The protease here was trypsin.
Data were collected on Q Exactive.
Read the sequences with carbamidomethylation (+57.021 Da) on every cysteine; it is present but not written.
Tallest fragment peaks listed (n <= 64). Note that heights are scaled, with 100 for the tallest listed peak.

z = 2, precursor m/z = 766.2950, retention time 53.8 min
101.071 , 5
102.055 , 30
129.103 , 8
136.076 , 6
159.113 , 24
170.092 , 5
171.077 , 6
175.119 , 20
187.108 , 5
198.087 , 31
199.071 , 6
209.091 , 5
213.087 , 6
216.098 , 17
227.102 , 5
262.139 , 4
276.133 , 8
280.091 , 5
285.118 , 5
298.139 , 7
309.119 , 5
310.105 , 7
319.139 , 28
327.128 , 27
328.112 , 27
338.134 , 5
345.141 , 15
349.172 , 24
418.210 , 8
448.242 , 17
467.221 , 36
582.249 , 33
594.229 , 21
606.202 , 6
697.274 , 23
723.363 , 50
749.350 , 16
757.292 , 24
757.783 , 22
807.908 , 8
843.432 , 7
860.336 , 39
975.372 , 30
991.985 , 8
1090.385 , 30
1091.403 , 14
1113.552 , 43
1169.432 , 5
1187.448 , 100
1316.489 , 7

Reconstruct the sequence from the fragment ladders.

Charge 2+ and m/z 766.2950 put the neutral mass of the precursor at 1530.575 Da.

y ladder, starting at 19.018 for water plus a proton, read from the C-terminus:
y1 175.119: +156.101 = R
y3 467.221: +292.102 = a gap that fits E + Y (order open)
y4 582.249: +115.028 = perhaps D
y5 697.274: +115.025 = D
y6 860.336: +163.062 = Y
y7 975.372: +115.036 = D
y8 1090.385: +115.013 = D
y9 1187.448: +97.063 = P
y10 1316.489: +129.041 = E
End of the y ladder to MH+: 215.09 = a gap that fits N + T, or Q + S (order open)

From a start of one proton (1.007), the b ions read from the N-terminal end:
b2 216.098: +215.091 = a gap that fits N + T, or Q + S (order open)
b3 345.141: +129.043 = E

The steps fix <215.091>EPDDYD<115.028><292.102>R, where a mass stands for residues that they leave open.

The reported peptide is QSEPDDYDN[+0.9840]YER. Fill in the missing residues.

Gap 215.091 -> QS (215.091)
Gap 115.028 -> N[+0.9840] (115.027)
Gap 292.102 -> YE (292.106)
Calculated mass 1530.575 Da; observed 1530.575 Da.

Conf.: 99%
Identified fragments: 101.07 a1+; 102.06 imm(E); 136.08 imm(Y); 175.12 y1+; 198.09 b2-H2O+; 199.07 b2-NH3+; 209.09 internal EP-H2O; 213.09 internal PD; 216.10 b2+; 227.10 internal EP; 327.13 b3-H2O+; 328.11 b3-NH3+; 345.14 b3+; 467.22 y3+; 582.25 y4+; 594.23 y9++; 606.20 internal PDDYD; 697.27 y5+; 757.29 prec-H2O++; 757.78 prec-NH3++; 860.34 y6+; 975.37 y7+; 1090.39 y8+; 1169.43 y9-H2O+; 1187.45 y9+; 1316.49 y10+